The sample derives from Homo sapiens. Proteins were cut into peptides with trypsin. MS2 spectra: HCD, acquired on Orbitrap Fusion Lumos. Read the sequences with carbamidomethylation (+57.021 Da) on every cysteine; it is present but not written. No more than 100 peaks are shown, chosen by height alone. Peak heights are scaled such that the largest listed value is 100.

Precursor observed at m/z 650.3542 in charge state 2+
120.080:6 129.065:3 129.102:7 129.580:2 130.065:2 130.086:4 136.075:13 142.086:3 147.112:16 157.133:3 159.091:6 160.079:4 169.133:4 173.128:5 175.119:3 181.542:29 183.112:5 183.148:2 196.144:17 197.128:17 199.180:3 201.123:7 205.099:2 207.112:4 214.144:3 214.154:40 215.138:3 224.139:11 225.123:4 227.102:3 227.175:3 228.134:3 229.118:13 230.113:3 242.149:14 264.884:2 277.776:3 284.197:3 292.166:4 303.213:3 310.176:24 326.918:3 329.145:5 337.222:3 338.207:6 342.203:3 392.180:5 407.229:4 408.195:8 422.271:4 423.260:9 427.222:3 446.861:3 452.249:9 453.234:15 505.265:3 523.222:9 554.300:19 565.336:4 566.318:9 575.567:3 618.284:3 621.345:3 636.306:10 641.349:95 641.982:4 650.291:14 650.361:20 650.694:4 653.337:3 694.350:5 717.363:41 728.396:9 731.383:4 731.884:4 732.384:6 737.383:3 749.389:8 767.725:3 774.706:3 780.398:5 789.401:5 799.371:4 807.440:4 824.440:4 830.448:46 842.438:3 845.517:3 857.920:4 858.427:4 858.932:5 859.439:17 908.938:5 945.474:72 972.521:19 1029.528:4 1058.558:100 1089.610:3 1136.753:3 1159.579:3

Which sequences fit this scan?
QILDLYMLYK (99%)

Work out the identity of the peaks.
y1+ 147.11, y2+ 310.18, y3+ 423.26, y4+ 554.30, y5+ 717.36, y6+ 830.45, y7+ 945.47, y8+ 1058.56, b2+ 242.15, y1-H2O+ 129.10, y1-NH3+ 130.09, y2-H2O+ 292.17, b2-H2O+ 224.14, b2-NH3+ 225.12, b3-H2O+ 337.22, b3-NH3+ 338.21, b4-H2O+ 452.25, b4-NH3+ 453.23, b5-H2O+ 565.34, b5-NH3+ 566.32, b6-H2O+ 728.40, b7-H2O+ 859.44, b8-H2O+ 972.52, a2+ 214.15, precursor-H2O++ 641.35, int. IL-CO 199.18, int. LD-CO 201.12, int. IL 227.18, int. LD 229.12, int. ILD 342.20, int. DLY 392.18, int. LYM 408.20, int. LDLY 505.27, int. DLYM 523.22, imm. Y 136.08

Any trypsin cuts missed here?
No missed cleavages.